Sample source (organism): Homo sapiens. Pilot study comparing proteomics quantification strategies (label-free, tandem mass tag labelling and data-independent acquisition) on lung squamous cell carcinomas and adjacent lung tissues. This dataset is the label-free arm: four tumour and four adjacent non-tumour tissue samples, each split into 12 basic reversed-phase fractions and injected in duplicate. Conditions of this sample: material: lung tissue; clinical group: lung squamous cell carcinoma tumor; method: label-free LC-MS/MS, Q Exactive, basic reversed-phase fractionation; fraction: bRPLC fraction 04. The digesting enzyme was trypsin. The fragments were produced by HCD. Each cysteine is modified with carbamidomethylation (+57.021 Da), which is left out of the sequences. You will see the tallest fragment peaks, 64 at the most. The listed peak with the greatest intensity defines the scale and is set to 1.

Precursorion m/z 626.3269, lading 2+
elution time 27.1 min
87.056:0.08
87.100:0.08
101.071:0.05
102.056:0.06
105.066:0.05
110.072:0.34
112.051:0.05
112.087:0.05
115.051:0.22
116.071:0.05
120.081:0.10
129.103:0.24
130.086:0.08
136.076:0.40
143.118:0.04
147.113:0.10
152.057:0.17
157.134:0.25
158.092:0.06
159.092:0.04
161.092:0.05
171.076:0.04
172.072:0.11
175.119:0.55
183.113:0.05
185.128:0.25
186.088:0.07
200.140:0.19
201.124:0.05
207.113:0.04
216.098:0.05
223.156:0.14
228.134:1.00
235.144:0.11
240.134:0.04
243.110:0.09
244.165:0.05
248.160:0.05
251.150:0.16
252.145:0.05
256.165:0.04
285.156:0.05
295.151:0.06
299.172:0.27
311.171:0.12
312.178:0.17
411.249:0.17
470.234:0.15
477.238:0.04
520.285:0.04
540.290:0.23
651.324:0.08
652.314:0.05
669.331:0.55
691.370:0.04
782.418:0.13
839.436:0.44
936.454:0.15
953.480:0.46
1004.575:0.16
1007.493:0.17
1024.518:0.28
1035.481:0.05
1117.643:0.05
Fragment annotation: a1 at 87.056 | imm(E) at 102.056 | imm(H) at 110.072 | imm(R-NH3) at 112.087 | b1 at 115.051 | int(LA-CO) at 157.134 | y1-NH3 at 158.092 | int(NG) at 172.072 | y1 at 175.119 | int(LA) at 185.128 | int(AN) at 186.088 | a2 at 200.140 | b2 at 228.134 | int(ANG) at 243.110 | int(NGI) at 285.156 | y2-NH3 at 295.151 | b3 at 299.172 | y2 at 312.178 | y3 at 411.249 | b5 at 470.234 | y4 at 540.290 | y5-H2O at 651.324 | y5 at 669.331 | y6 at 782.418 | y7 at 839.436 | y8-NH3 at 936.454 | y8 at 953.480 | y9-NH3 at 1007.493 | y9 at 1024.518
Best match: [Carbamyl]-ALANGIEEVHR
Confidence: almost certain, 99%
Next best: n/a
Modified residues: carbamylation on the N-terminus; Error: +2.0 ppm; Bond coverage: 10 of 10; Protein: Apolipoprotein L3 (APOL3, O95236); Residues: 172-182; Measured neutral mass: 1250.639 Da; Order not shown by the fragments: none